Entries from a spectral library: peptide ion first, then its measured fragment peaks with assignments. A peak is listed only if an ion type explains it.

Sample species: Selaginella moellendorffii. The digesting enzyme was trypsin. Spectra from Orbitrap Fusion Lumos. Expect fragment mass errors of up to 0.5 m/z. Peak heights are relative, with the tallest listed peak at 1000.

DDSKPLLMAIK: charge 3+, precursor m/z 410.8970
203.13:45 a2,
213.15:32 b2-18,
231.30:175 b2,
288.33:58 y5^2+,
331.24:142 y3,
376.40:91 b7-18^2+,
385.40:174 b7^2+,
462.36:396 y4,
463.46:100 y4 13C,
501.07:1000 y9^2+,
575.48:132 y5,
576.53:44 y5 13C,
656.44:117 b6,
657.48:37 b6 13C
Confidence: 99%